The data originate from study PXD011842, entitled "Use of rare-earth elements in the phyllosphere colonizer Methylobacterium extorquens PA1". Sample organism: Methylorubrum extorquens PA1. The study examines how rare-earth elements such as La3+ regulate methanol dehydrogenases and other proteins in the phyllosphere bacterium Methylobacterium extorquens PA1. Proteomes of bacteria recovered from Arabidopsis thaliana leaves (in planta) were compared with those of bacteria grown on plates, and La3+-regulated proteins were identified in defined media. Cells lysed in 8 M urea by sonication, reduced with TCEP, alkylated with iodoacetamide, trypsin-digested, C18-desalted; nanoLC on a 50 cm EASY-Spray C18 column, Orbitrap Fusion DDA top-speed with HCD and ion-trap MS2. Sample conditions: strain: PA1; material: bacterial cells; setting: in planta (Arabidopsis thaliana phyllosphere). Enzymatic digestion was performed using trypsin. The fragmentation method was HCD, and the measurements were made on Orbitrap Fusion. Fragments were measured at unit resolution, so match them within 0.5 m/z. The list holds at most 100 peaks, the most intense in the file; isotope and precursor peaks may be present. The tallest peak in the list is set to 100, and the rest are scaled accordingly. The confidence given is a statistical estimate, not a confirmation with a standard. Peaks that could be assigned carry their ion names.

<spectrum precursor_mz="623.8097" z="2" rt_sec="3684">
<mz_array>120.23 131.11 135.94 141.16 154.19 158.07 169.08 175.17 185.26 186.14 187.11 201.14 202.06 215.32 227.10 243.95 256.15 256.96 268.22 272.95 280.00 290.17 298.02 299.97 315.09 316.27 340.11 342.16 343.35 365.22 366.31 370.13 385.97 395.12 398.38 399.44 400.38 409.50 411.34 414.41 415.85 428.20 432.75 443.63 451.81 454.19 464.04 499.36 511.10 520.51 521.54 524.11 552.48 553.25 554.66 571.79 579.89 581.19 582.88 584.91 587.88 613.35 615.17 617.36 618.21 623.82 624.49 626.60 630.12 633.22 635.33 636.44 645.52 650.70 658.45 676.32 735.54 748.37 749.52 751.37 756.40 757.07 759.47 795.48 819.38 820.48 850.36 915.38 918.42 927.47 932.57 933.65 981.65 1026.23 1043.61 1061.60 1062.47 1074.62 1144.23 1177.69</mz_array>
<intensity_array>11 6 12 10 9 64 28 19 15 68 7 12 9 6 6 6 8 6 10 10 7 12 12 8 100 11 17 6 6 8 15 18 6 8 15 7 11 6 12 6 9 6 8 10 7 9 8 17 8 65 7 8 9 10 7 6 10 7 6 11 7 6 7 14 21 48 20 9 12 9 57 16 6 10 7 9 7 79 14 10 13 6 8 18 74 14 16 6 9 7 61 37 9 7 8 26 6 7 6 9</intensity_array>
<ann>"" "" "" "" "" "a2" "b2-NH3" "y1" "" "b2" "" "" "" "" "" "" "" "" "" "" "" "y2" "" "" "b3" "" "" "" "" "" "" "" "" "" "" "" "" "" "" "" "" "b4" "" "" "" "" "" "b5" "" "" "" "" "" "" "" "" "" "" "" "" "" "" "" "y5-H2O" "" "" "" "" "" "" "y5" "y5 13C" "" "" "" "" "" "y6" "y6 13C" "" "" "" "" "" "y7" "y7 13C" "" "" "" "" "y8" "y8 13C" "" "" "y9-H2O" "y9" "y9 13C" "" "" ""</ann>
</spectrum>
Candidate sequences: {"NAELALDMVDR": 0.99}
Mods: none; Chemical formula: C51H87N15O19S; Calculated monoisotopic mass: 1245.6023 Da; Error: +2.0 ppm